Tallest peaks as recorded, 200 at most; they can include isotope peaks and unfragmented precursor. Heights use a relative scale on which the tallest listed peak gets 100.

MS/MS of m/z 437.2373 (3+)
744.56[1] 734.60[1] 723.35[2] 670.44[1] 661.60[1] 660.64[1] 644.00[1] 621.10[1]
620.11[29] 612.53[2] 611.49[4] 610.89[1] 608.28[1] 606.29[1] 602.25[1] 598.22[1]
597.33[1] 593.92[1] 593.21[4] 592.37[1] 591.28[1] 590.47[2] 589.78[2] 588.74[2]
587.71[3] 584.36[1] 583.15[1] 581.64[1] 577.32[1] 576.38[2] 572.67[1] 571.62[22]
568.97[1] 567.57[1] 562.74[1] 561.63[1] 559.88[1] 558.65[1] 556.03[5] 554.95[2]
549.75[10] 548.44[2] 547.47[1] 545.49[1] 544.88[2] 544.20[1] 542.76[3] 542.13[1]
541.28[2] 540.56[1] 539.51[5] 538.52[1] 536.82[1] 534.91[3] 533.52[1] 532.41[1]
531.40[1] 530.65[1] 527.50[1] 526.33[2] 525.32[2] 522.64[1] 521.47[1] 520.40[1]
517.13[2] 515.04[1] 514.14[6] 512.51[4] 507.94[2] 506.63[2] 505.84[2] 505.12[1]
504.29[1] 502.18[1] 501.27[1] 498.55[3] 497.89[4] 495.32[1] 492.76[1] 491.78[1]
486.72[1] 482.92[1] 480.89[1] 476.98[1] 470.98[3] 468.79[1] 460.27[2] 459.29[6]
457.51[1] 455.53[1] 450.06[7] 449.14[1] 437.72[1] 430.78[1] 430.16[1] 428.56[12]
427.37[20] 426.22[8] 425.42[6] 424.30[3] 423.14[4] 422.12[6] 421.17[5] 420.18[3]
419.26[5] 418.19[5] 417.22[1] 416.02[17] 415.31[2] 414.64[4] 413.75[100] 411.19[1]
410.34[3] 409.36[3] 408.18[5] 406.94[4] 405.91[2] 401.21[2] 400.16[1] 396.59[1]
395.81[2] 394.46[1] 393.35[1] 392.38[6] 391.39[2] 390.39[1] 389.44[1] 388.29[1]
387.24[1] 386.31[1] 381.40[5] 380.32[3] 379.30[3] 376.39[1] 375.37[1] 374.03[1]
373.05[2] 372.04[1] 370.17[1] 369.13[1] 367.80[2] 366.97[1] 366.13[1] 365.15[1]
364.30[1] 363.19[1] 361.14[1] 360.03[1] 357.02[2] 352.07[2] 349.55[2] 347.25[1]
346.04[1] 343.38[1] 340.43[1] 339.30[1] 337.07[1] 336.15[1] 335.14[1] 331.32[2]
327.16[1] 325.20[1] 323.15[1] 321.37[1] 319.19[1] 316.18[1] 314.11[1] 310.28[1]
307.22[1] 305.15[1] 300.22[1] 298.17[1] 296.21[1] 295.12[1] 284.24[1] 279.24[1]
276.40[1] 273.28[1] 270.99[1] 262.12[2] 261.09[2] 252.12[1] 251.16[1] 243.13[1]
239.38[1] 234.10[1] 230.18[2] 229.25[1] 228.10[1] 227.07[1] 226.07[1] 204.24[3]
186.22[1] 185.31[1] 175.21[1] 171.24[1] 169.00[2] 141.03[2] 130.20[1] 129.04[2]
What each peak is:
- 459.29: y4
- 367.80: y6(2+)
- 497.89: y8(2+)
- 571.62: y9(2+)
- 620.11: y10(2+)
- 413.75: y10(3+)
- 576.38: b5
- 426.22: b7(2+)
- 460.27: y4+i
- 577.32: b5+i
Likeliest peptide: APM[Oxidation]FIFKPQSK (99%)
Mods: oxidation on M3
Chemical formula: C62H96N14O15S
Explained intensity: 33%
Cleavages seen: 5 of 10
From protein: Myotilin (Myot, Q9JIF9)
Measured neutral mass: 1308.690 Da
Order not fixed by the main ion series: F4-I5, F6-K7, P8-K11

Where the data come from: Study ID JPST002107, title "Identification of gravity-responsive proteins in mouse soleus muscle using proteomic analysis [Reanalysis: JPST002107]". The sample is from Mus musculus. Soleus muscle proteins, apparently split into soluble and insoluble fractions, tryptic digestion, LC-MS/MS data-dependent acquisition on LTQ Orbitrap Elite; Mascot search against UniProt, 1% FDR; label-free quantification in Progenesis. Recorded for this sample: strain: C57BL/6J; material: soleus muscle; treatment: hypergravity. The proteins had been digested by trypsin. MS/MS acquired on LTQ Orbitrap Elite. MS2 resolution: low (0.5 m/z tolerance).